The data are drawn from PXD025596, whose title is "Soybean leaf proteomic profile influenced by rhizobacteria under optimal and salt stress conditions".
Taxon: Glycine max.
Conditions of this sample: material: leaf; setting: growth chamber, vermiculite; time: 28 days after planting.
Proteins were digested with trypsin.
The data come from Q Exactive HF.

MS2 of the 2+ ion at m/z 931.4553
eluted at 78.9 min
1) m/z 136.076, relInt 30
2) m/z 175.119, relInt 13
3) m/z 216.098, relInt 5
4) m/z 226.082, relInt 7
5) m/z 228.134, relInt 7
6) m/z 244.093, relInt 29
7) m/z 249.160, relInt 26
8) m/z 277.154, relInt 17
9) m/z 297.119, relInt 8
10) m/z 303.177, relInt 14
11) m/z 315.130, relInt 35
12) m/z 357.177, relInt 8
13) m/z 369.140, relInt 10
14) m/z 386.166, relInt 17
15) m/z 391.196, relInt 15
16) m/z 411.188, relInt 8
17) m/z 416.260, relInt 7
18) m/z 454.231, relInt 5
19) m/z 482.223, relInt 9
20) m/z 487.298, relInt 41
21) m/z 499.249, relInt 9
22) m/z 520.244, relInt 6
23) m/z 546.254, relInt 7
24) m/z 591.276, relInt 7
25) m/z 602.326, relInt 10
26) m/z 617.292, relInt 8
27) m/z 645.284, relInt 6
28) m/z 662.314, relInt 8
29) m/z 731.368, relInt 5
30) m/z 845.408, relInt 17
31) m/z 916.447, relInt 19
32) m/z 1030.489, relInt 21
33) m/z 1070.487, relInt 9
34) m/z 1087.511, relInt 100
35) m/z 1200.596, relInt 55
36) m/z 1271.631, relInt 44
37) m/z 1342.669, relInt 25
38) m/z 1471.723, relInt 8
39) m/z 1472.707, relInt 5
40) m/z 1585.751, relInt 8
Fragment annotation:
y(1)	175.119
y(2)	303.177
y(3)	416.260
y(4)	487.298
y(5)	602.326
y(6)	731.368
y(7)	845.408
y(8)	916.447
y(9)	1030.489
y(10)	1087.511
y(11)	1200.596
y(12)	1271.631
y(13)	1342.669
y(14)	1471.723
y(15)	1585.751
b(2)	277.154
b(3)	391.196
b(4)	520.244
b(5)	591.276
b(6)	662.314
y(10)-17	1070.487
b(6)-17	645.284
a(2)	249.160
internal NE-28	216.098
internal NE-18	226.082
internal LN	228.134
internal NE	244.093
internal NEA-18	297.119
internal NEA	315.130
internal LNE	357.177
internal NEAA	386.166
immonium Y	136.076
What it could be: {"YLNEAALGNANEDAIQR": "99%"}
Modified residues: none | Formula: C78H124N24O29 | Monoisotopic mass: 1860.8966 Da | Error: -0.3 ppm | Intensity explained: 91% | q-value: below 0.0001 | Taxon: Glycine max | Precursor neutral mass: 1860.896 Da